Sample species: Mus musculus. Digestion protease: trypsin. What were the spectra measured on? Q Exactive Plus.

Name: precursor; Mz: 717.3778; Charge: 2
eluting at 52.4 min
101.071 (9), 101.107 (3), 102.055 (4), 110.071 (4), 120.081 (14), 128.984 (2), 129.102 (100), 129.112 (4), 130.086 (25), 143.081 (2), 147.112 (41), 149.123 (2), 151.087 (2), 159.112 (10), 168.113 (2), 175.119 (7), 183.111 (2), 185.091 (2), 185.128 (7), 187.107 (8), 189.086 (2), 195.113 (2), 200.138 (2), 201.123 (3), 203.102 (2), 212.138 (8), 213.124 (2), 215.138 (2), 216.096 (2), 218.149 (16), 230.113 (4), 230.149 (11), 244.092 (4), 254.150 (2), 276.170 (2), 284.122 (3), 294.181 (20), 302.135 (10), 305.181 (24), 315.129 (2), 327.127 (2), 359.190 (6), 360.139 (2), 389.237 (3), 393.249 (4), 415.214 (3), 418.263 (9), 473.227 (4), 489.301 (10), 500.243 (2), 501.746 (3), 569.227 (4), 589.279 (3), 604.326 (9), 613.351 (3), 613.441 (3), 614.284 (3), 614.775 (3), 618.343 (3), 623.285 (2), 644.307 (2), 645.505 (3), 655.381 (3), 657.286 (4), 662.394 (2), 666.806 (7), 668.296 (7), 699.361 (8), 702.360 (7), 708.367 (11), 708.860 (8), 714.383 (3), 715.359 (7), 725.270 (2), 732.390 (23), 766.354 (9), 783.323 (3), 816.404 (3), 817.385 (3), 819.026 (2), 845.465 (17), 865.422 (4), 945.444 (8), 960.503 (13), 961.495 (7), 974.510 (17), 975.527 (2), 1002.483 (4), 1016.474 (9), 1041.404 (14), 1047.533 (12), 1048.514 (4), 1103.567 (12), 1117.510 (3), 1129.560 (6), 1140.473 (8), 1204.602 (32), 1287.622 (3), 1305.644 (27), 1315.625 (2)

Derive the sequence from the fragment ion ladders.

The precursor sits at m/z 717.3778 with charge 2+, so the neutral mass is 1432.741 Da.

The y series is read from the C-terminus and starts from water plus a proton (19.018):
y1 147.112: +128.094 = K
y2 218.149: +71.037 = A
y3 305.181: +87.032 = S
y4 418.263: +113.082 = L/I
y5 489.301: +71.038 = A
y6 618.343: +129.042 = E
y7 732.390: +114.047 = N
y8 845.465: +113.075 = L/I
y9 974.510: +129.045 = E
y10 1103.567: +129.057 = E
y11 1204.602: +101.035 = T
y12 1305.644: +101.042 = T
Interval from the last y ion to the full peptide (MH+): 128.10 = K

The b ions, taken from the N-terminus, build up from a proton (1.007):
b2 230.149: +229.142 = a gap that may be K + T (this step gives no order)
b? 589.279: +359.130 = an unresolved gap
b? 702.360: +113.081 = L/I
b? 816.404: +114.044 = N
b? 945.444: +129.040 = E
b? 1016.474: +71.030 = A
b? 1129.560: +113.086 = L/I
b? 1287.622: +158.062 = a gap that may be A + S, or G + T (this step gives no order)
What remains between the final b ion and the whole peptide (MH+, less water)? 128.12 = K

Assigned peptide KTTEELNEALSAK, theoretical mass 1432.741 Da. The steps do not tell L from I, so the letters chosen there are not shown by the ladders.

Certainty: 99%
Matched peaks: 101.107 = a1 | 102.055 = Imm-E | 129.102 = y1-H2O | 130.086 = y1-NH3 | 147.112 = y1 | 185.091 = internal-TT-H2O | 185.128 = internal-AL | 200.138 = y2-H2O | 201.123 = y2-NH3 | 203.102 = internal-TT | 212.138 = b2-H2O | 213.124 = b2-NH3 | 216.096 = internal-NE-CO | 218.149 = y2 | 230.149 = b2 | 244.092 = internal-NE | 305.181 = y3 | 315.129 = internal-NEA | 360.139 = internal-TEE | 418.263 = y4 | 473.227 = b8++ | 489.301 = y5 | 589.279 = b5 | 618.343 = y6 | 702.360 = b6 | 708.367 = prec-H2O++ | 708.860 = prec-NH3++ | 714.383 = y7-H2O | 715.359 = y7-NH3 | 732.390 = y7 | 816.404 = b7 | 845.465 = y8 | 945.444 = b8 | 974.510 = y9 | 1016.474 = b9 | 1103.567 = y10 | 1129.560 = b10 | 1204.602 = y11 | 1287.622 = b12 | 1305.644 = y12